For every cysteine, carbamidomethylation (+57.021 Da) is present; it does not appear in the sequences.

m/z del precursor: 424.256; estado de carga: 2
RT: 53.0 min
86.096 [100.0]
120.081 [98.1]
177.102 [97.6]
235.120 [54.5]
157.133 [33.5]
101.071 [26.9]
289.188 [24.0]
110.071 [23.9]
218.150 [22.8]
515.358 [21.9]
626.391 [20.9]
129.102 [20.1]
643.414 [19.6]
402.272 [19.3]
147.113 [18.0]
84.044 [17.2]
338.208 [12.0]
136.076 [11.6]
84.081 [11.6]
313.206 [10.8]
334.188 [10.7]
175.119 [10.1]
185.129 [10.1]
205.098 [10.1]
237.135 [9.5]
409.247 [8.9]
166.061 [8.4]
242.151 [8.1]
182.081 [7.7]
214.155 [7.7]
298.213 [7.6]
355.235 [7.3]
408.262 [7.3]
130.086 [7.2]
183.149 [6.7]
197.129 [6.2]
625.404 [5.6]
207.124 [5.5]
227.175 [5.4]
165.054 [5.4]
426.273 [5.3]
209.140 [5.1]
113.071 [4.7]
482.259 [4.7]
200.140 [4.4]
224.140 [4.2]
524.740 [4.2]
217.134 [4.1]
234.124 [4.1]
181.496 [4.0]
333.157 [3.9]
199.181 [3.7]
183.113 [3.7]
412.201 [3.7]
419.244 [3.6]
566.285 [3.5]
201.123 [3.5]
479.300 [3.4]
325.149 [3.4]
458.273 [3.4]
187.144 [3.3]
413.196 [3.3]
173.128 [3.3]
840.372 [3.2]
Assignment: GFQLLAAK
Match confidence: firm
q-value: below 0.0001
Taxon: Toxoplasma gondii
Precursor neutral mass: 846.497 Da
Residues the ladder does not order: G1-F2
Fragment annotation: 147.11 [y1], 218.15 [y2], 289.19 [y3], 402.27 [y4], 515.36 [y5], 643.41 [y6], 205.10 [b2], 333.16 [b3], 129.10 [y1-H2O], 130.09 [y1-NH3], 200.14 [y2-H2O], 201.12 [y2-NH3], 626.39 [y6-NH3], 177.10 [a2], 157.13 [internal-LA-CO], 185.13 [internal-LA], 199.18 [internal-LL-CO], 214.16 [internal-QL-CO], 227.18 [internal-LL], 242.15 [internal-QL], 298.21 [internal-LLA], 355.24 [internal-QLL], 426.27 [internal-QLLA], 84.04 [immonium Q-NH3], 84.08 [immonium K-NH3], 86.10 [immonium L/I], 101.07 [immonium Q], 120.08 [immonium F]

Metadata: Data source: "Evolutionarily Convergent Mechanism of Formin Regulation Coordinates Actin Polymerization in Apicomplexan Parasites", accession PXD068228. In terms of species, the sample is from Toxoplasma gondii ME49. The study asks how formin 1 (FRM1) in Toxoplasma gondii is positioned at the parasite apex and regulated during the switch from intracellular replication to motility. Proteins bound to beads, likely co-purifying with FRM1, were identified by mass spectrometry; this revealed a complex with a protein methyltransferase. Conditions of this sample: strain: ME49; extract: in-gel tryptic digest. The proteins had been digested by trypsin. Tandem mass spectra were obtained on Orbitrap Eclipse.